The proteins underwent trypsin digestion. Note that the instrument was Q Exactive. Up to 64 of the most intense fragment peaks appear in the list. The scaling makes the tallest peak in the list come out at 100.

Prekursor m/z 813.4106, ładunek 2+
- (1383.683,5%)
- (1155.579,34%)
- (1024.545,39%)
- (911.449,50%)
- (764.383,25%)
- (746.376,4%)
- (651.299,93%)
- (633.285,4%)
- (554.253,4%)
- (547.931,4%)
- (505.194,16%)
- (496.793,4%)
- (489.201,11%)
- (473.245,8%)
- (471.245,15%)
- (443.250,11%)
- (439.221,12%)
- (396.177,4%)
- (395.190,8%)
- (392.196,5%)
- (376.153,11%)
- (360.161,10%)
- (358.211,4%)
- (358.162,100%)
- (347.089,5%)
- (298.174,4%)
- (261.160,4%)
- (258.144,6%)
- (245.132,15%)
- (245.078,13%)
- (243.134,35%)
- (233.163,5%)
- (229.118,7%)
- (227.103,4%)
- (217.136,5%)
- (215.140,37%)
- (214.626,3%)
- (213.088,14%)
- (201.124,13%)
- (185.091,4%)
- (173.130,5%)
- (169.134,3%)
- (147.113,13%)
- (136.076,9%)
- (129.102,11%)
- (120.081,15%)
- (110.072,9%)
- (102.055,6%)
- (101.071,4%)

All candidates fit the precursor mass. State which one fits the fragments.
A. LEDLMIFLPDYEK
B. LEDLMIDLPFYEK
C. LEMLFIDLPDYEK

The answer is A. Count of matched b and y ions: 12 for A, 9 for B and 7 for C.

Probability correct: 99%
Annotation: y1 = 147.113 | y3 = 439.221 | y4 = 554.253 | y5 = 651.299 | y6 = 764.383 | y7 = 911.449 | y8 = 1024.545 | y9 = 1155.579 | y11 = 1383.683 | b2 = 243.134 | b3 = 358.162 | b4 = 471.245 | y1-H2O = 129.102 | y2-H2O = 258.144 | y5-H2O = 633.285 | y6-H2O = 746.376 | a2 = 215.140 | a4 = 443.250 | internal PD-CO = 185.091 | internal DL-CO = 201.124 | internal PD = 213.088 | internal LM-CO = 217.136 | internal DL = 229.118 | internal IF-CO = 233.163 | internal ED = 245.078 | internal LM = 245.132 | internal IF = 261.160 | internal FLP = 358.211 | internal DLM = 360.161 | internal PDY = 376.153 | internal DLMI = 473.245 | internal EDLM = 489.201 | internal PDYE = 505.194 | E immonium = 102.055 | F immonium = 120.081 | Y immonium = 136.076